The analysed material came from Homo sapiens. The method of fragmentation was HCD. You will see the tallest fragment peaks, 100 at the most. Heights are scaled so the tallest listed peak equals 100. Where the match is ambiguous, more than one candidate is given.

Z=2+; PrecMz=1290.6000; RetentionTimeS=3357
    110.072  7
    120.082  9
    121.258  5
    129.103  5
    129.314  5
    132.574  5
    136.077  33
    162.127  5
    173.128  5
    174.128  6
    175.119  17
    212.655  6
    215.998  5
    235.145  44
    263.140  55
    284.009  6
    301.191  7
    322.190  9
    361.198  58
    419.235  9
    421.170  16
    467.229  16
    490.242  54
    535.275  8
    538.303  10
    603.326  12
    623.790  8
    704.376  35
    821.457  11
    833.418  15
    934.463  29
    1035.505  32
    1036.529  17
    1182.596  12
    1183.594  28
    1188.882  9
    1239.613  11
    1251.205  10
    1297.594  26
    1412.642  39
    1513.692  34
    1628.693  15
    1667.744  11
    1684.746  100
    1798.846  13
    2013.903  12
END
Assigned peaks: y_1+ +R (175.119) | y_2+ +W (361.198) | y_3+ +E (490.242) | y_4+ +L (603.326) | y_5+ +T (704.376) | y_6+ +E (833.418) | y_7+ +T (934.463) | y_8+ +T (1035.505) | y_9+ +F (1182.596) | y_10+ +D (1297.594) | y_11+ +D (1412.642) | y_12+ +T (1513.692) | y_14+ +GN (1684.746) | y_17+ +TDL (2013.903) | b_2+ +YV (263.140) | b_4+ +VG (419.235) | y_14-NH3+ (1667.744) | b_15-NH3+ (1628.693) | a_2+ (235.145) | int. GFTD (421.170) | imm. F (120.082) | imm. Y (136.077) | y_9+ isotope (1183.594)
Call: YVVGFTDLGNTDDFTTETLEWR selected as M+1 [0.90]
Modifications: none | Intensity explained: 79% | Bond coverage: 16 of 21 | Taxon: Homo sapiens